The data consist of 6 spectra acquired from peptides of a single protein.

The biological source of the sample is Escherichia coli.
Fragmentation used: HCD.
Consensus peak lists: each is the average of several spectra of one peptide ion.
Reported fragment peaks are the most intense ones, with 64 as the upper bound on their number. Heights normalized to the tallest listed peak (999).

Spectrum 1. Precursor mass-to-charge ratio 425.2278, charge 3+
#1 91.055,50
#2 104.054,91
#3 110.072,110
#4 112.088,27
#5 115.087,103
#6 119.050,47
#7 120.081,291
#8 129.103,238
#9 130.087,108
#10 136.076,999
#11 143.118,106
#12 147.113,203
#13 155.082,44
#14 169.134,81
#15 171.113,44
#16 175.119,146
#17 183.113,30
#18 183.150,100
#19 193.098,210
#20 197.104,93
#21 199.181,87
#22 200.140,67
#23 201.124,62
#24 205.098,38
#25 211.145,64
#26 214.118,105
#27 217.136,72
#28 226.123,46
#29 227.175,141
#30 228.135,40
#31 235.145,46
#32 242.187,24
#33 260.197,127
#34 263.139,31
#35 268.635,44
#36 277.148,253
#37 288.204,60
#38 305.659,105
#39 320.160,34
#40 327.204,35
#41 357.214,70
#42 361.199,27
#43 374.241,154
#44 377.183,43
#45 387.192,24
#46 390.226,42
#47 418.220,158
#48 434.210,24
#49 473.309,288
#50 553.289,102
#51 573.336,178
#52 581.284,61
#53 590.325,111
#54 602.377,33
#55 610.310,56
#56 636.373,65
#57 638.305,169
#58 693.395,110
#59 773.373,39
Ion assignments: 147.113 = y1 +K; 260.197 = y2 +L; 374.241 = y3 +N; 473.309 = y4 +V; 636.373 = y5 +Y; 693.395 = y6 +G; 361.199 = b3 +GRF; 418.220 = b4 +G; 581.284 = b5 +Y; 638.305 = b6 +G; 129.103 = y1-H2O; 130.087 = y1-NH3; 242.187 = y2-H2O; 357.214 = y3-NH3; 197.104 = b2-NH3; 390.226 = a4; 553.289 = a5; 610.310 = a6; 200.140 = NL-CO internal; 205.098 = FG internal; 214.118 = VN internal; 228.135 = NL internal; 235.145 = YV-CO internal; 263.139 = YV internal; 320.160 = GYV internal; 327.204 = VNL internal; 377.183 = YVN internal; 434.210 = GYVN internal; 112.088 = imm R-NH3; 120.081 = imm F; 136.076 = imm Y
Candidates, best first:
  GRFGYGYVNLK (99%)

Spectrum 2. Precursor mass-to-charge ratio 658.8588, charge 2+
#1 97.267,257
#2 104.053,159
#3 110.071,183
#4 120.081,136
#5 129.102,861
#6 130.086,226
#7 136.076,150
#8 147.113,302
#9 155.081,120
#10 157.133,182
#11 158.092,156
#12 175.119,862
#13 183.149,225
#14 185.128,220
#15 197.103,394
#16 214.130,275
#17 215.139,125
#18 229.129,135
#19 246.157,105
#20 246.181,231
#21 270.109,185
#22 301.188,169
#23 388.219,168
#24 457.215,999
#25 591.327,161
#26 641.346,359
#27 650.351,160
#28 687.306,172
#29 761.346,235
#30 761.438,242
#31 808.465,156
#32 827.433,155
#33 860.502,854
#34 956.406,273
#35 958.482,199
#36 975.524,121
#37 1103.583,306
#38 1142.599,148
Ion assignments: 175.119 = y1 +R; 246.157 = y2 +A; 591.327 = y5 +TMI; 761.438 = y7 +GI; 860.502 = y8 +V; 975.524 = y9 +D; 1103.583 = y11 +GA; 214.130 = b2 +GR; 457.215 = b5 +GAD; 827.433 = b9; 958.482 = b10 +M; 1142.599 = b12 +IA; 158.092 = y1-NH3; 229.129 = y2-NH3; 197.103 = b2-NH3; 650.351 = p-NH3^2; 157.133 = IA-CO internal; 185.128 = IA internal; 215.139 = IT internal; 104.053 = imm M
Candidates, best first:
  GRGADVGITMIAR (99%)

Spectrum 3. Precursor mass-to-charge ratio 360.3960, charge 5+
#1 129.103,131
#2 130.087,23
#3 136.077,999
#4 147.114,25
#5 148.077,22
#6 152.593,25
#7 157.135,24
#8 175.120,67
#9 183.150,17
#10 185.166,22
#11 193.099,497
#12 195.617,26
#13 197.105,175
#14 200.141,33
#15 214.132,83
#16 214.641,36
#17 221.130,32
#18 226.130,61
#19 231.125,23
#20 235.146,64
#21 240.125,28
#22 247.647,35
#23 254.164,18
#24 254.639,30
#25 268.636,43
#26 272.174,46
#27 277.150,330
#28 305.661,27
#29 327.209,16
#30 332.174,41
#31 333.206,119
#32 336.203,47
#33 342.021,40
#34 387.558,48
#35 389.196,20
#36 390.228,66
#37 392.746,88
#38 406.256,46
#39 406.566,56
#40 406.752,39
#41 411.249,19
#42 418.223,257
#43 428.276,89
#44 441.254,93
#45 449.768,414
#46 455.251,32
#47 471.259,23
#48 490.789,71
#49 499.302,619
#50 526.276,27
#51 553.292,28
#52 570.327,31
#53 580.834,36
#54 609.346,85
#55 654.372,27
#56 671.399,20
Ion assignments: 175.120 = y1 +R; 272.174 = y2 +P; 428.276 = y3 +R; 214.641 = y3^2; 671.399 = y5 +KD; 336.203 = y5^2; 392.746 = y6^2 +L; 449.768 = y7^2 +N; 499.302 = y8^2 +V; 333.206 = y8^3; 580.834 = y9^2 +Y; 387.558 = y9^3; 609.346 = y10^2 +G; 406.566 = y10^3; 214.132 = b2 +GR; 418.223 = b4 +FG; 254.164 = y2-H2O; 411.249 = y3-NH3; 526.276 = y4-NH3; 654.372 = y5-NH3; 441.254 = y7-NH3^2; 490.789 = y8-NH3^2; 197.105 = b2-NH3; 390.228 = a4; 327.209 = VNL internal; 471.259 = NLKD internal; 136.077 = imm Y
Candidates, best first:
  GRFGYGYVNLKDRPR (99%)

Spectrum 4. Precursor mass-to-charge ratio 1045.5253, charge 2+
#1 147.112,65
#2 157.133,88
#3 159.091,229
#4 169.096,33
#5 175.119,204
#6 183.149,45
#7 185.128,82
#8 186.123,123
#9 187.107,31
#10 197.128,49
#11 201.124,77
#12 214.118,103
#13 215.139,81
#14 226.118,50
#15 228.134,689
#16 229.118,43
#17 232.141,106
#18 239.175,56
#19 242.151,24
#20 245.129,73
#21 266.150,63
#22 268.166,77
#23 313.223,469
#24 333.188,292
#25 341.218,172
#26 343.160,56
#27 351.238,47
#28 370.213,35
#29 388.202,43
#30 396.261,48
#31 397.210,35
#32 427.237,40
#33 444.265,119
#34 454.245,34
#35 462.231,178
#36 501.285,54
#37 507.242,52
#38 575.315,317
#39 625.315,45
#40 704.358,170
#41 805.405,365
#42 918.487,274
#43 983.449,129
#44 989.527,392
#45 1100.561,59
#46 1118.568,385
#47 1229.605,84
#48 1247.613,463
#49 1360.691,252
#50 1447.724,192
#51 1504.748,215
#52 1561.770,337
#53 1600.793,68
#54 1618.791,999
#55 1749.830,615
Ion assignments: 175.119 = y1 +R; 232.141 = y2 +G; 333.188 = y3 +T; 462.231 = y4 +E; 575.315 = y5 +L; 704.358 = y6 +E; 805.405 = y7 +T; 918.487 = y8 +L; 989.527 = y9 +A; 1118.568 = y10 +E; 1247.613 = y11 +E; 1360.691 = y12 +L; 1447.724 = y13 +S; 1504.748 = y14 +G; 1561.770 = y15 +G; 1618.791 = y16 +G; 1749.830 = y17 +M; 228.134 = b3 +GLG; 341.218 = b4 +I; 1100.561 = y10-H2O; 1229.605 = y11-H2O; 1600.793 = y16-H2O; 454.245 = b5-H2O; 625.315 = b8-H2O; 313.223 = a4; 157.133 = AL-CO internal; 185.128 = AL internal; 197.128 = LT-H2O internal; 201.124 = SL internal; 215.139 = LT internal; 245.129 = IM internal
Candidates, best first:
  GLGIMGGGSLEEALTELETGR (99%)

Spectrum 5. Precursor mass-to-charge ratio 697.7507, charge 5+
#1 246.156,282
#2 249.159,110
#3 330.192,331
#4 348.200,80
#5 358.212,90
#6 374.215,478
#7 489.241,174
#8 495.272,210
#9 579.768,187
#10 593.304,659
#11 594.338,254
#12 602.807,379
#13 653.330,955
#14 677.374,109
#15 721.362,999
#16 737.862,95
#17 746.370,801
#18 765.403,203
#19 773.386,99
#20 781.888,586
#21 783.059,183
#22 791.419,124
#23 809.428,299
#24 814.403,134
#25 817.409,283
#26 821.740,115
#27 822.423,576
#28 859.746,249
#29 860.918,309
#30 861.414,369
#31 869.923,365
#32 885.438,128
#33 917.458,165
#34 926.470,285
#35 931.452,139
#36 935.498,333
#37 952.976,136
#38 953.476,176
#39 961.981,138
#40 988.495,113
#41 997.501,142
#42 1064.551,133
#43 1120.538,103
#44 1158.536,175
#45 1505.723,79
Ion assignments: 246.156 = y2 +AR; 374.215 = y3 +Q; 489.241 = y4 +D; 814.403 = y7 +PVE; 885.438 = y8 +A; 602.807 = y10^2 +YR; 653.330 = y11^2 +T; 746.370 = y12^2 +W; 781.888 = y13^2 +A; 817.409 = y14^2 +A; 783.059 = y20^3; 859.746 = y22^3 +DD; 348.200 = b3 +HPL; 495.272 = b4 +F; 594.338 = b5 +V; 809.428 = b7 +TN; 869.923 = b15^2; 926.470 = b16^2 +I; 961.981 = b17^2 +A; 997.501 = b18^2 +A; 737.862 = y12-NH3^2; 330.192 = b3-H2O; 677.374 = b6-H2O; 791.419 = b7-H2O; 1120.538 = b10-H2O; 860.918 = b15-H2O^2; 861.414 = b15-NH3^2; 917.458 = b16-H2O^2; 952.976 = b17-H2O^2; 953.476 = b17-NH3^2; 988.495 = b18-H2O^2; 358.212 = PLF internal
Candidates, best first:
  HPLFVTNVDDTRLDDIAAWTYRAPVEDQAR (99%)

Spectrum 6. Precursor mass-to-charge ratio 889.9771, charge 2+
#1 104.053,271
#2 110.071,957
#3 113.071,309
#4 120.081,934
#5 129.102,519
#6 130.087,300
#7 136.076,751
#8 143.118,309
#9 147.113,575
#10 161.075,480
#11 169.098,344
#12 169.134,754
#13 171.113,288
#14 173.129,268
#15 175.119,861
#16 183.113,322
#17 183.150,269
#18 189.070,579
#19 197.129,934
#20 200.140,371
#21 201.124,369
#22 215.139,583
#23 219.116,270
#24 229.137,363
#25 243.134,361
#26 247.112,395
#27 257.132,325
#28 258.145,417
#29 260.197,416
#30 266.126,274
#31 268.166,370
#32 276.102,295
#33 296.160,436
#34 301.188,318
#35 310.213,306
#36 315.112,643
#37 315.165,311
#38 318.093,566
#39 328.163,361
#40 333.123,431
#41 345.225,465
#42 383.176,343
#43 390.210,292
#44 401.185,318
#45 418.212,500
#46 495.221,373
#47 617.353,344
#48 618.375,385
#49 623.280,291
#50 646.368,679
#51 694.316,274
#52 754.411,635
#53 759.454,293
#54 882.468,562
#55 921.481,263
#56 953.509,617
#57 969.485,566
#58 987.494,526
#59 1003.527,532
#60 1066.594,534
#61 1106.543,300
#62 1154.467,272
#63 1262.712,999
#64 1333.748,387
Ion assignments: 147.113 = y1 +K; 260.197 = y2 +L; 617.353 = y5 +LED; 754.411 = y6 +H; 882.468 = y8 +GA; 953.509 = y9 +A; 1066.594 = y10 +L; 1262.712 = y12 +PV; 1333.748 = y13 +A; 189.070 = b2 +GM; 276.102 = b3 +S; 333.123 = b4 +G; 129.102 = y1-H2O; 130.087 = y1-NH3; 315.112 = b4-H2O; 161.075 = a2; 258.145 = SGI internal; 266.126 = GAH internal; 268.166 = APV internal; 310.213 = PVL internal; 495.221 = HLED internal; 104.053 = imm M; 110.071 = imm H
Candidates, best first:
  GMSGIAPVLAGAHLEDLK (99%)

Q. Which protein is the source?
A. NADH-quinone oxidoreductase subunit G (nuoG, P33602).

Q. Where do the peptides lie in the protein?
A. GRFGYGYVNLK (266-276), GRFGYGYVNLKDRPR (266-280), HPLFVTNVDDTRLDDIAAWTYRAPVEDQAR (427-456), GRGADVGITMIAR (522-534), GLGIMGGGSLEEALTELETGR (540-560), GMSGIAPVLAGAHLEDLK (887-904).

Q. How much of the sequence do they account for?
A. 97 of 908 residues (11%).